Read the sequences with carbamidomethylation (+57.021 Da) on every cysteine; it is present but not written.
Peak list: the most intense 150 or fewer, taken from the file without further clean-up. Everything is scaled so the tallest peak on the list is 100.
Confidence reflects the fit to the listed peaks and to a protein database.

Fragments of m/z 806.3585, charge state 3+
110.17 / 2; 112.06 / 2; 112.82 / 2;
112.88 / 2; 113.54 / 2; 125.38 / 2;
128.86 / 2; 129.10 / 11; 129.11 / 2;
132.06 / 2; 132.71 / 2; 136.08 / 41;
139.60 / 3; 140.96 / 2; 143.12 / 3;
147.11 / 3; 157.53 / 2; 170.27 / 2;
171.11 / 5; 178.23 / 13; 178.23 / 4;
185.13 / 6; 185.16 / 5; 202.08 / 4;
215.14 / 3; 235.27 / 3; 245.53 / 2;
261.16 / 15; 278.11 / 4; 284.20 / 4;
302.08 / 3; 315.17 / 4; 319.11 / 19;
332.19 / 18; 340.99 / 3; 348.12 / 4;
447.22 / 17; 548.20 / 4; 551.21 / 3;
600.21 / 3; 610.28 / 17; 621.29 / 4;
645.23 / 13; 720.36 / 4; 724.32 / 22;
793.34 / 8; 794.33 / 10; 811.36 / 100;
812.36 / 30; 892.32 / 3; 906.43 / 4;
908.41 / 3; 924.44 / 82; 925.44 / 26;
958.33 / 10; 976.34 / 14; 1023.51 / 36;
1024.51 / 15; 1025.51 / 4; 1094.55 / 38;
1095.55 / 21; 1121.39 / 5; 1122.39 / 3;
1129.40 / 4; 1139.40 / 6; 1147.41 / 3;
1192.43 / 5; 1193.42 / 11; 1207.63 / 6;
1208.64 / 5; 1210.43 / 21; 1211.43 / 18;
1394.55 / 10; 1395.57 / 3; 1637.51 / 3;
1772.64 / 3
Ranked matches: {"GNM[Oxidation]YYEN[Deamidated]SYALAVLSNYDANK": "fairly confident, 95%"}
Modified residues: oxidation on M3 and deamidation on N7; Formula: C106H153N25O38S; Calculated mass: 2416.0529 Da; Error: +0.3 ppm; Matched intensity: 85%; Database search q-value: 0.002; Protein match: Epidermal growth factor receptor (EGFR, P00533); Position in protein: 109-129; Taxon: Homo sapiens; Measured neutral mass: 2416.054 Da; Order taken from the database: G1-M3, E6-S8
Matched peaks: 129.10 -> y1-H2O; 136.08 -> Imm-Y; 143.12 -> int AV-CO; 147.11 -> y1; 171.11 -> int AV; 185.13 -> int AL; 202.08 -> int SN; 261.16 -> y2; 278.11 -> int NY; 284.20 -> int LAV; 302.08 -> b3-NH3; 315.17 -> y3-NH3; 319.11 -> b3; 332.19 -> y3; 447.22 -> y4; 610.28 -> y5; 645.23 -> b5; 724.32 -> y6; 793.34 -> y7-H2O; 794.33 -> y7-NH3; 811.36 -> y7; 812.36 -> y7 13C; 906.43 -> y8-H2O; 924.44 -> y8; 925.44 -> y8 13C; 958.33 -> b8-H2O; 976.34 -> b8; 1023.51 -> y9; 1024.51 -> y9 13C; 1025.51 -> y9 13C2; 1094.55 -> y10; 1095.55 -> y10 13C; 1121.39 -> b9-H2O; 1122.39 -> b9-H2O 13C; 1139.40 -> b9; 1192.43 -> b10-H2O; 1207.63 -> y11; 1208.64 -> y11 13C; 1210.43 -> b10; 1211.43 -> b10 13C; 1394.55 -> b12

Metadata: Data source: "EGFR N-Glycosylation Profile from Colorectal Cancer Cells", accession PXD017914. The sample originates from Homo sapiens. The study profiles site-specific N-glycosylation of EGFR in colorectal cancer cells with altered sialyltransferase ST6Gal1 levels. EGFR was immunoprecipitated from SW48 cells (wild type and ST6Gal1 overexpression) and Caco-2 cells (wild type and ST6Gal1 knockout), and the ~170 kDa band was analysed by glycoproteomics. Conditions of this sample: material: EGFR immunoprecipitate from colorectal cancer cells (in-gel digest); extract: EGFR immunoprecipitation, ~170 kDa gel band. Digested with trypsin. MS instrument: Orbitrap Fusion | fragmentation: HCD.